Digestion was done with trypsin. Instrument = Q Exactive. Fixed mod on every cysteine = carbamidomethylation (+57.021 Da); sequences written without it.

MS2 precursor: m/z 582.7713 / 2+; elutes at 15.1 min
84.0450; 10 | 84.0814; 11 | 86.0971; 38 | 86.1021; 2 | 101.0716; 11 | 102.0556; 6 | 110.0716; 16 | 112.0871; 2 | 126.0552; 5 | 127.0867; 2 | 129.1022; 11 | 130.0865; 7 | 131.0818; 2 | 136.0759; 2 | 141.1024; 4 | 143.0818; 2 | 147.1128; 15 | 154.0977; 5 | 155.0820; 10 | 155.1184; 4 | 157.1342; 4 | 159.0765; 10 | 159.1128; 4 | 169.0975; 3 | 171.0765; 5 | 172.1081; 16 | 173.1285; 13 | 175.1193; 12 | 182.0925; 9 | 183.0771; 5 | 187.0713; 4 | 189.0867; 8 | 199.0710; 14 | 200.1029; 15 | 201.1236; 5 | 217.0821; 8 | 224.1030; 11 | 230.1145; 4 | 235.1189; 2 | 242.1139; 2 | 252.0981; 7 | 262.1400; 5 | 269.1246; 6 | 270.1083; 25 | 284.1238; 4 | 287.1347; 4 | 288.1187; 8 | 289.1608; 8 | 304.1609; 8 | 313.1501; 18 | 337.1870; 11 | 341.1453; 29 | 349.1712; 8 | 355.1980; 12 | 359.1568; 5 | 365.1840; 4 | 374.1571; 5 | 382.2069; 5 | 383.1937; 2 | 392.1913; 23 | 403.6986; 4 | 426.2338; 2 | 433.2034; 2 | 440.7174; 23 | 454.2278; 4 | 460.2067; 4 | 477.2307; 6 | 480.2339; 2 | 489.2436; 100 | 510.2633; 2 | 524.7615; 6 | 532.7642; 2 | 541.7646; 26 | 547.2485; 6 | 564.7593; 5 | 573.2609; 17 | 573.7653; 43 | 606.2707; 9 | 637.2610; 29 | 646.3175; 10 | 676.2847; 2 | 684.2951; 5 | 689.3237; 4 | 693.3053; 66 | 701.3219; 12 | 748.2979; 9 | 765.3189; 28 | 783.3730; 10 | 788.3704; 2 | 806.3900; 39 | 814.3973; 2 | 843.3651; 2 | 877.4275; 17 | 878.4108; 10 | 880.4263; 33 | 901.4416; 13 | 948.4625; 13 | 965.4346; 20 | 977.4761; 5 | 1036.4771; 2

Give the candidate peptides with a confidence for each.
ESAALSEQSDK
Reliability: confident

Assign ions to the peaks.
84.0450  imm E-H2O
84.0814  imm K-NH3
86.0971  imm L/I
101.0716  imm Q
102.0556  a1
129.1022  y1-H2O
130.0865  y1-NH3
147.1128  y1
189.0867  a2
199.0710  b2-H2O
217.0821  b2
230.1145  internal SAA
262.1400  y2
270.1083  b3-H2O
288.1187  b3
341.1453  b4-H2O
349.1712  y3
359.1568  b4
403.6986  y7²⁺
454.2278  b5-H2O
460.2067  y4-NH3
477.2307  y4
573.7653  precursor-H2O²⁺
606.2707  y5
676.2847  y6-NH3
693.3053  y6
806.3900  y7
877.4275  y8
948.4625  y9

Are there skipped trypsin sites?
No.